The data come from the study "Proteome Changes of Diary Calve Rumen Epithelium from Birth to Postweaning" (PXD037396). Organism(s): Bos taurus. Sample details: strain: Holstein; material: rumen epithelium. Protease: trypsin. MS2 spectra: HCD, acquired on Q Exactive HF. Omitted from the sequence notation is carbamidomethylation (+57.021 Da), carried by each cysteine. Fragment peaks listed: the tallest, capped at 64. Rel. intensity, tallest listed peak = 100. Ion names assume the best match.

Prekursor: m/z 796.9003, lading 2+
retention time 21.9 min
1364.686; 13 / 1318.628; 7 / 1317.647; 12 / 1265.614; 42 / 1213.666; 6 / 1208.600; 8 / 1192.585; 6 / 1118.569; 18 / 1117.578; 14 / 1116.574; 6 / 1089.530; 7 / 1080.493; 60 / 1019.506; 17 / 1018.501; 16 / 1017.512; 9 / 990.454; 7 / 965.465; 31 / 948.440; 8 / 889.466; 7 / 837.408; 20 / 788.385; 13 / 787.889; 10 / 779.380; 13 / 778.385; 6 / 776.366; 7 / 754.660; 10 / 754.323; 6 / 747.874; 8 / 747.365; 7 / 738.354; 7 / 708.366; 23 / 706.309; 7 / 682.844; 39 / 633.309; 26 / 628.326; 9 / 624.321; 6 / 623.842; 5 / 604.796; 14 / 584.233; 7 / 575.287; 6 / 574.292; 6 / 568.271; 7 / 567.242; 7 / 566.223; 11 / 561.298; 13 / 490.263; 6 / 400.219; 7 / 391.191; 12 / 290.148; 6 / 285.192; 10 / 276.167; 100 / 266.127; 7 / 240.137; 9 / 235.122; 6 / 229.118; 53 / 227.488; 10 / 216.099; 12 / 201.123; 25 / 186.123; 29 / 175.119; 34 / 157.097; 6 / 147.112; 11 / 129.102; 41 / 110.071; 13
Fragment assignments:
y1 +R 175.119
y2 +T 276.167
y3 +D 391.191
y4 +V 490.263
y5 +A 561.298
y6 +F 708.366
y7 +E 837.408
y8 +Q 965.465
y9 +D 1080.493
y10 +K 1208.600
y10++ 604.796
y11 +G 1265.614
y11++ 633.309
y12 +V 1364.686
y12++ 682.844
y13++ +E 747.365
b2 +VE 229.118
b6 628.326
y8-NH3 948.440
y13-H2O++ 738.354
a2 201.123
precursor-H2O++ 787.889
precursor-NH3++ 788.385
int. VG-CO 129.102
int. VG 157.097
int. GK 186.123
int. VGK 285.192
int. VGKD 400.219
Top candidate: VEVGKDQEFAVDTR (0.99)
Formula: C68H109N19O25; Theoretical neutral mass: 1591.7842 Da; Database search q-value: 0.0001; Source protein: Filamin B (FLNB, E1BKX7)